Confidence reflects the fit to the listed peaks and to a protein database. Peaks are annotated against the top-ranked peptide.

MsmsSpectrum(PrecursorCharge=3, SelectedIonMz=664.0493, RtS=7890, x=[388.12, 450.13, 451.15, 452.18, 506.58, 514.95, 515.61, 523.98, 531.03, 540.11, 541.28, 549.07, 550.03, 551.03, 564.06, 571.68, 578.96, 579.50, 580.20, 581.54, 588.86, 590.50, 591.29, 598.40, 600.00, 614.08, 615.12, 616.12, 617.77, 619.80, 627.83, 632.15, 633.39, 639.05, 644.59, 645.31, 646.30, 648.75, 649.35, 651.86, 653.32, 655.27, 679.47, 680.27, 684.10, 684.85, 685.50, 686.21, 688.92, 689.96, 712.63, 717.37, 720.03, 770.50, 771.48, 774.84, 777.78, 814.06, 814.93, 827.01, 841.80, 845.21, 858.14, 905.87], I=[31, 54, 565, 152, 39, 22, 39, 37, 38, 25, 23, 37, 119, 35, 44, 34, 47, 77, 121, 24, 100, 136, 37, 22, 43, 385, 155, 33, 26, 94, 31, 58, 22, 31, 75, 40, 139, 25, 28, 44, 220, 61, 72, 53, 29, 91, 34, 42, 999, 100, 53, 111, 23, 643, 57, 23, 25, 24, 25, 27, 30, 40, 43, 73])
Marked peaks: 451.15: y1 +K[TMTpro], 614.08: y2 +Y, 717.37: b4, 588.86: b8(2+), 653.32: b9(2+) +E, 688.92: b10(2+) +A, 770.50: b11(2+) +Y, 580.20: b8-18(2+) or b8-17(2+), 452.18: y1 M+1, 615.12: y2 M+1
Proposed peptides:
- [TMTpro]-LLSVQTTEEAYK[TMTpro] (confidence 0.99)
Modifications: a TMTpro tag on the N-terminus and a TMTpro tag on K12
Theoretical neutral mass: 1989.1280 Da
Mass error: -0.9 ppm
Cleavages seen: 5 of 11
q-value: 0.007
Order taken from the database: L1-V4, Q5-E8

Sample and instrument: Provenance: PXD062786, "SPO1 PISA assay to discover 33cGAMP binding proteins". Sampled organism(s): Bacillus phage SPO1. Recorded for this sample: material: phage-infected cell lysate; extract: soluble protein after heat treatment (PISA); multiplexed conditions: buffer control, 3′3′-cGAMP 200 µM, 3′3′-cGG 200 µM; heat gradient 48–58 °C. The digestion used trypsin. Instrument: Orbitrap Eclipse; fragmentation: CID. The fragment scans are low resolution (about ±0.5 m/z).